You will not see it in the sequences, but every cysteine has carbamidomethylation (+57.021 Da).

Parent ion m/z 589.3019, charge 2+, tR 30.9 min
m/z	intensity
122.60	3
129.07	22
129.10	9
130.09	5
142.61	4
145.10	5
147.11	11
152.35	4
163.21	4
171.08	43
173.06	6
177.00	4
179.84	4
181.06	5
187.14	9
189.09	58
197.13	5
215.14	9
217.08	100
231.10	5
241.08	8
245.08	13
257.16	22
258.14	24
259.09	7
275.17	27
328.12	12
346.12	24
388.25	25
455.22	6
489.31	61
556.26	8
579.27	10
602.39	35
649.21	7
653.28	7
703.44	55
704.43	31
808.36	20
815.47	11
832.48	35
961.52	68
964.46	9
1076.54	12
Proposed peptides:
1. TDEETLTLQK [99%]
PTMs: none
Error: +1.6 ppm
Bonds covered: 9 of 9
Protein: Scavenger receptor class A member 3 (SCARA3, Q6AZY7)
Residues: 241-250
Species: Homo sapiens
Peak labels:
122.60	3	none
129.07	22	none
129.10	9	y1-H2O
130.09	5	y1-NH3
142.61	4	none
145.10	5	none
147.11	11	y1
152.35	4	none
163.21	4	none
171.08	43	none
173.06	6	none
177.00	4	none
179.84	4	none
181.06	5	none
187.14	9	internal-TL-CO
189.09	58	a2
197.13	5	internal-TL-H2O
215.14	9	internal-TL
217.08	100	b2
231.10	5	internal-ET
241.08	8	internal-EE-H2O
245.08	13	internal-DE
257.16	22	y2-H2O
258.14	24	y2-NH3
259.09	7	internal-EE
275.17	27	y2
328.12	12	b3-H2O
346.12	24	b3
388.25	25	y3
455.22	6	none
489.31	61	y4
556.26	8	none
579.27	10	none
602.39	35	y5
649.21	7	none
653.28	7	none
703.44	55	y6
704.43	31	none
808.36	20	none
815.47	11	none
832.48	35	y7
961.52	68	y8
964.46	9	none
1076.54	12	y9

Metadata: The sample material stems from Homo sapiens. Protein digestion was performed with trypsin. Fragmentation = HCD.